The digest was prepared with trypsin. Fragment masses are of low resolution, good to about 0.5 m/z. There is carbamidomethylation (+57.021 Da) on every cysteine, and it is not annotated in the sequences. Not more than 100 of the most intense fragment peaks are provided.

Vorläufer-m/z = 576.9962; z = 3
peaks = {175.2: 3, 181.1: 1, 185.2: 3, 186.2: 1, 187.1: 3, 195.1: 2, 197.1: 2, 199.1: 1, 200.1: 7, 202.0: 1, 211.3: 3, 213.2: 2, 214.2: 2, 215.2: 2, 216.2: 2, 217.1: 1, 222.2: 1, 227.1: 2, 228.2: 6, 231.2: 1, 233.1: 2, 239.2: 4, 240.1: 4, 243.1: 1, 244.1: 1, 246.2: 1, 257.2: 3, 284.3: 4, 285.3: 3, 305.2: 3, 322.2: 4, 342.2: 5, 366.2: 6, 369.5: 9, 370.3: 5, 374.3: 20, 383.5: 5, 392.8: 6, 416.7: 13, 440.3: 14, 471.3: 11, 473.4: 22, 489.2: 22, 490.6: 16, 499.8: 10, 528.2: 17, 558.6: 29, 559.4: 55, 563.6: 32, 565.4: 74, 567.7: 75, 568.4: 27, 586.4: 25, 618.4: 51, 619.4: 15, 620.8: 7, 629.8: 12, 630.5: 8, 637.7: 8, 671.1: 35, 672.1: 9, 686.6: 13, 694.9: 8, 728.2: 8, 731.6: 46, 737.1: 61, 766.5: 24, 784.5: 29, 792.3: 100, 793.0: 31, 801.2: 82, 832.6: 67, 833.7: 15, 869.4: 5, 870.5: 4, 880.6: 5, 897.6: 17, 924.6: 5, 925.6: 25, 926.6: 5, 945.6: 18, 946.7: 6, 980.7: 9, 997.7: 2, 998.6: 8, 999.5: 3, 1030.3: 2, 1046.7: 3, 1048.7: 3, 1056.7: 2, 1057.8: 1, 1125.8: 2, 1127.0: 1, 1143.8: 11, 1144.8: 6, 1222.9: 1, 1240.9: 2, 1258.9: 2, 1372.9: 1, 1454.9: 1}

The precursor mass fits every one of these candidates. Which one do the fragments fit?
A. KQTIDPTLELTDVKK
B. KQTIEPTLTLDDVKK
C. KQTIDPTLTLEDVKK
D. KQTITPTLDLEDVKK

Option C: KQTIDPTLTLEDVKK.

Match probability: 99%
Marked peaks: 239.2 -> b2-H2O; 240.1 -> b2-NH3; 342.2 -> b6^2+; 374.3 -> y3; 392.8 -> b7^2+; 416.7 -> y7^2+; 440.3 -> b8-H2O^2+; 471.3 -> b4; 473.4 -> y8^2+; 489.2 -> y4; 499.8 -> b9^2+; 563.6 -> y10-H2O^2+; 568.4 -> b5-H2O; 586.4 -> b5; 618.4 -> y5; 619.4 -> y5 isotope; 629.8 -> y11^2+; 686.6 -> y12^2+; 728.2 -> b13^2+ or y13-H2O^2+; 731.6 -> y6; 737.1 -> y13^2+; 766.5 -> b7-H2O; 784.5 -> b7; 792.3 -> b14^2+; 801.2 -> y14^2+; 832.6 -> y7; 833.7 -> y7 isotope; 880.6 -> b8-NH3; 897.6 -> b8; 945.6 -> y8; 946.7 -> y8 isotope; 998.6 -> b9; 999.5 -> b9 isotope; 1046.7 -> y9; 1143.8 -> y10; 1144.8 -> y10 isotope